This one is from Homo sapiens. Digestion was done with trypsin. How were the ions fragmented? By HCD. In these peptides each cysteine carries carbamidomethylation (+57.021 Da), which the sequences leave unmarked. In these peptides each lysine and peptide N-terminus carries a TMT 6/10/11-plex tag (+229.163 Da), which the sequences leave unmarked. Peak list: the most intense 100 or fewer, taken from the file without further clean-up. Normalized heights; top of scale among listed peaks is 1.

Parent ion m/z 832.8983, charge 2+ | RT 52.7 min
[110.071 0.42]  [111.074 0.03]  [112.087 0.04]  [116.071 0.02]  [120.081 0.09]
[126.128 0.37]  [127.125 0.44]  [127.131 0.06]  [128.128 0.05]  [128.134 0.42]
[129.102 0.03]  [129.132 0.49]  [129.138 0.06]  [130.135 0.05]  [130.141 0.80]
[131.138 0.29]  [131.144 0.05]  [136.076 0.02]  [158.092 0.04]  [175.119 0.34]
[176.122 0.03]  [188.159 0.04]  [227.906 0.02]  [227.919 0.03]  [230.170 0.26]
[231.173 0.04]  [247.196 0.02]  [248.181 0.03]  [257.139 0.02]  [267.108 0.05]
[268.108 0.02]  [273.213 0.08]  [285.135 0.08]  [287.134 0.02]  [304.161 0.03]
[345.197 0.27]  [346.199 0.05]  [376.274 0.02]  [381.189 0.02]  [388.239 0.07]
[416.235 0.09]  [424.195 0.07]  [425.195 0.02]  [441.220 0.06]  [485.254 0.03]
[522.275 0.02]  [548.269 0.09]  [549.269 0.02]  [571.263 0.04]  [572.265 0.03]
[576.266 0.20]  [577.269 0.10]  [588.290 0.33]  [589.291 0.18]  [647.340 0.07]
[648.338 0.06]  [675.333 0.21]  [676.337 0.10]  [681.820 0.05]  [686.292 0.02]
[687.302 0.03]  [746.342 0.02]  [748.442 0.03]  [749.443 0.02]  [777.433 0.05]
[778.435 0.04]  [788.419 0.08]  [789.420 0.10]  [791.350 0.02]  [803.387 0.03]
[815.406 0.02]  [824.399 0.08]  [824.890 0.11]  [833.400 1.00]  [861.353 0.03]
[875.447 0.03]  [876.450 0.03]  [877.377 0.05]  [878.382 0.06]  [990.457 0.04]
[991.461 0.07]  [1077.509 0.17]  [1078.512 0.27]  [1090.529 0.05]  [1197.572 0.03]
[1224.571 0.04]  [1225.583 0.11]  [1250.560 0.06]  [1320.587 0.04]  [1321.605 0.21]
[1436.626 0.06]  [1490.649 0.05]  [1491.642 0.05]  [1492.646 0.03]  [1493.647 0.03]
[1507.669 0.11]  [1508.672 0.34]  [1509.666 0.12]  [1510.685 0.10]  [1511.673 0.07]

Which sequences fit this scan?
DACVISSDFHER
P(correct): 99%
Lower-ranked matches: none found

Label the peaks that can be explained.
- 175.12: y1
- 304.16: y2
- 441.22: y3
- 588.29: y4
- 877.38: y7
- 990.46: y8
- 1320.59: y11
- 345.20: b1
- 416.24: b2
- 576.27: b3
- 675.33: b4
- 788.42: b5
- 875.45: b6
- 1077.51: b8
- 1224.57: b9
- 158.09: y1-NH3
- 287.13: y2-NH3
- 424.20: y3-NH3
- 571.26: y4-NH3
- 686.29: y5-NH3
- 388.24: a2
- 548.27: a3
- 647.34: a4
- 257.14: int. FH-CO
- 267.11: int. HE
- 285.14: int. FH
- 110.07: imm. H
- 112.09: imm. R-NH3
- 120.08: imm. F
- 230.17: tag ion
- 126.13: tag reporter
- 127.13: tag reporter
- 127.13: tag reporter
- 128.13: tag reporter
- 128.13: tag reporter
- 129.13: tag reporter
- 129.14: tag reporter
- 130.14: tag reporter
- 130.14: tag reporter
- 131.14: tag reporter
- 131.14: tag reporter
- 111.07: imm. H iso1
- 176.12: y1 iso1
- 231.17: tag ion iso1
- 268.11: int. HE iso1
- 346.20: b1 iso1
- 425.20: y3-NH3 iso1
- 549.27: a3 iso1
- 572.27: y4-NH3 iso1
- 577.27: b3 iso1
- 589.29: y4 iso1
- 648.34: a4 iso1
- 676.34: b4 iso1